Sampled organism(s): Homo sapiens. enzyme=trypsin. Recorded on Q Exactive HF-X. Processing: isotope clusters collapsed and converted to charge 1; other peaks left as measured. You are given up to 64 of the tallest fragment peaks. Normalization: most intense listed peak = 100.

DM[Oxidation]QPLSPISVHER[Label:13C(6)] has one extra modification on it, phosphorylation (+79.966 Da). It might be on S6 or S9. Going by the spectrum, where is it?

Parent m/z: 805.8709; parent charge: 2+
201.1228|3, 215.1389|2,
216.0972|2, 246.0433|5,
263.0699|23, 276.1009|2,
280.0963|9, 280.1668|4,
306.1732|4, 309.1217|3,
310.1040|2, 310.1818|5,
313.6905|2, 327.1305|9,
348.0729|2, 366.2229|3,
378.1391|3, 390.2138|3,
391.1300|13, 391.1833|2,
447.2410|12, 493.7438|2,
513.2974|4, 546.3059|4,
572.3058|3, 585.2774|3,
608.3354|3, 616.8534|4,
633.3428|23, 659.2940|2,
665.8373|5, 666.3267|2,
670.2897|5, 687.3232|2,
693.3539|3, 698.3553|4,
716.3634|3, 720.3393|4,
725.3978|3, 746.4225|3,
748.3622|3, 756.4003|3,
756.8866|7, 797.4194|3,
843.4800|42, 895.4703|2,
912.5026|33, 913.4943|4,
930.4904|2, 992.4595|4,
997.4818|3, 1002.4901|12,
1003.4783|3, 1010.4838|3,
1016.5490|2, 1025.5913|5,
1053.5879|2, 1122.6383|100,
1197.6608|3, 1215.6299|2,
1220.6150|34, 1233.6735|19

y5 at 633.3428, y6 at 746.4225 and y7 at 843.4800 will fit S6 but will not fit S9. S6 carries the modification: DM[Oxidation]QPLS[Phospho]PISVHER[Label:13C(6)].

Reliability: very high, 99%
Marked peaks: 310.1818 is y2 | 447.2410 is y3 | 546.3059 is y4 | 633.3428 is y5 | 746.4225 is y6 | 843.4800 is y7 | 1010.4838 is y8 | 1220.6150 is y10 | 748.3622 is y12(2+) | 263.0699 is b2 | 391.1300 is b3 | 912.5026 is y8-H3PO4 | 992.4595 is y8-H2O | 1025.5913 is y9-H3PO4 | 513.2974 is y9-H3PO4(2+) | 1122.6383 is y10-H3PO4 | 665.8373 is y11-H2O(2+) | 666.3267 is y11-NH3(2+) | 716.3634 is y12-CH4SO(2+) | 327.1305 is b3-CH4SO | 670.2897 is b6-H3PO4 | 756.8866 is precursor-H3PO4(2+) | 201.1228 is int IS | 276.1009 is int M[Oxidation]Q